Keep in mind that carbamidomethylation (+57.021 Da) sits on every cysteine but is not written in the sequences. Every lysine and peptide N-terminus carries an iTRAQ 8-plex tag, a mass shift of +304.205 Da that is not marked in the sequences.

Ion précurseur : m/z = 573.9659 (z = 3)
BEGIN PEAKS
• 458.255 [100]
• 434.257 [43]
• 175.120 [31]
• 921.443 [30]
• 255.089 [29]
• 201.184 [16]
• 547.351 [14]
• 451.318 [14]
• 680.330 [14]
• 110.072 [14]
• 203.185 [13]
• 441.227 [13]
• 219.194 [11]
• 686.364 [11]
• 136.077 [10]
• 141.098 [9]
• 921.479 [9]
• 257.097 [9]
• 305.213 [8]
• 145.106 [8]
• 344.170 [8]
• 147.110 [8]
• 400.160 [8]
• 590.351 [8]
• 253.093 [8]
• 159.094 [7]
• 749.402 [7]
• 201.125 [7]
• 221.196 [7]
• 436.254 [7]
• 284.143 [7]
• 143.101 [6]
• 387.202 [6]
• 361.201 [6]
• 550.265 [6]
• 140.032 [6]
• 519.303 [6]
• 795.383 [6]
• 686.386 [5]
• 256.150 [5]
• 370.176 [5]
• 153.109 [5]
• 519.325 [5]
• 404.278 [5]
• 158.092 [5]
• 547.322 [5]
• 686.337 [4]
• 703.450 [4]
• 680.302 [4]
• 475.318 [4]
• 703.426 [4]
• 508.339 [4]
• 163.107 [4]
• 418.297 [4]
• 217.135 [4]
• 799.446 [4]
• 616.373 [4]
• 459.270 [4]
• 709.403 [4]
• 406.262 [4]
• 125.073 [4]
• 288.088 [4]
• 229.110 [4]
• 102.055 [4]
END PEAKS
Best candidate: ELSDGDIIDPWR
Match confidence: 0.99
Mods: only the fixed ones
Formula: C69[13C]7H118N19[15N]O25
Explained intensity: 46%
Backbone bonds with an ion: 7 of 11
Observed mass: 1718.876 Da
Residues whose order the peaks leave open: L2-D4, G5-D6, I8-D9
Fragment annotation: 458.255 = y3, 434.257 = b1, 175.120 = y1, 921.443 = b6, 441.227 = y3-NH3, 686.364 = y5, 305.213 = intact tag, 344.170 = y2-NH3, 159.094 = imm W, 749.402 = b4, 201.125 = internal-LS, 284.143 = internal-PW, 361.201 = y2, 158.092 = y1-NH3, 799.446 = y6, 406.262 = a1, 102.055 = imm E

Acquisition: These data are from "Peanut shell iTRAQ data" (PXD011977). Organism(s): Arachis hypogaea. Sample conditions: run type: fraction series; material: shell; extract: high-pH reversed-phase peptide fraction; itraq channels: mixed treatment conditions. The protease used was trypsin. Spectra from TripleTOF 5600.